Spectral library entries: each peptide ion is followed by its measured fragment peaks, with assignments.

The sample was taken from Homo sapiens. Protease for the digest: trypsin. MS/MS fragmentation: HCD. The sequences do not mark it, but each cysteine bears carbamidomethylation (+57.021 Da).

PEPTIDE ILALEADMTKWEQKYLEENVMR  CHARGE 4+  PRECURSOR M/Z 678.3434
120.081 174
129.102 420
136.076 282 imm. Y
157.133 682 internal LA-CO
185.128 510 internal LA
199.180 999 a2
215.139 131 internal LE-CO
227.175 491 b2
243.134 160 internal LE
278.113 346
298.139 118
298.212 157 b3
314.171 160 internal ALE
425.182 167
519.270 88 y4
526.250 64
569.279 75
648.314 173 y5
725.367 175
748.877 312
767.694 126
777.354 311 y6
805.389 160
828.734 143 y20+++
890.439 406 y7
927.463 147 y14++
971.505 100
992.984 143 y15++
1050.497 208 y16++
1053.503 447 y8
1086.016 331 y17++
1086.521 515 y17++ isotope
1142.032 145 y18-NH3++
1150.535 335 y18++
1181.597 111 y9
1207.080 72 y19++
1270.654 73
1309.655 86 y10
1438.698 104 y11
1624.778 115 y12
Assignment confidence: firm

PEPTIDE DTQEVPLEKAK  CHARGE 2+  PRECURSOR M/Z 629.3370
129.102 153 y1-H2O
130.086 51 y1-NH3
144.065 77
147.113 96 y1
189.087 148 a2
199.071 148 b2-H2O
216.098 45
217.082 98 b2
218.149 56 y2
230.113 62 internal TQ
240.134 59
258.108 167 internal QE
327.129 145 b3-H2O
340.186 100 internal PLE
343.215 58 y6++
345.140 117 b3
345.212 95
346.244 95 y3
455.272 39
456.172 64 b4-H2O
457.155 43 b4-NH3
468.281 135 internal PLEK
474.182 297 b4
475.287 72 y4
512.294 114 y9-H2O++
512.788 90 y9-NH3++
521.304 58 y9++
539.318 97 internal PLEKA
573.250 38 b5
653.408 43
667.413 45 y6-H2O
685.423 999 y6
750.424 34
784.492 247 y7
869.462 66
885.494 72
895.524 46 y8-H2O
913.539 239 y8
1024.568 87 y9-NH3
1041.592 62 y9
Assignment confidence: firm

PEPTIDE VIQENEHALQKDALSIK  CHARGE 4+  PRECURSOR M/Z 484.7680
110.071 143 imm. H
129.102 420 y1-H2O
130.086 251 y1-NH3
131.118 94
147.113 400 y1
185.164 999 a2
213.160 163 b2
230.113 60
240.134 57
241.081 57
242.150 77 internal IQ
260.196 95 y2
310.624 69
346.143 63
347.228 124 y3
355.124 41
387.739 38 y7++
402.686 38
427.272 39
460.312 47 y4
531.350 114 y5
563.956 144
569.300 232
569.630 469
612.358 117 y11++
621.225 100
646.376 253 y6
692.263 128
733.901 110 y13++
774.471 155 y7
798.421 107 y14++
798.922 171 y14++ isotope
805.344 114
822.369 68
853.943 115 y15-NH3++
862.448 54 y15++
902.529 85 y8
933.406 96
1015.613 77 y9
1086.648 46 y10
Assignment confidence: firm

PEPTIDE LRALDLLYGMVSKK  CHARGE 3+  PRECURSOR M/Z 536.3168
110.071 218
120.081 759
129.102 550 y1-H2O
136.076 999 imm. Y
159.113 400
175.119 297
201.123 100
215.102 97
216.134 159 internal SK
233.165 154
281.051 265
299.062 730
327.717 68
344.976 72
352.133 60 internal YGM
359.028 133
362.171 119
362.240 170 y3
406.720 128 y7++
415.037 325
445.191 79
461.309 132 y4
484.324 188
532.324 385
533.327 461
569.340 661 b5
597.408 354
649.370 530 y6
660.384 91
661.386 111
682.424 812 b6
707.377 60
710.491 122
767.514 145 a7
795.508 565 b7
799.408 58
812.433 519 y7
857.563 63
870.437 72
1015.596 54 b9
Assignment confidence: firm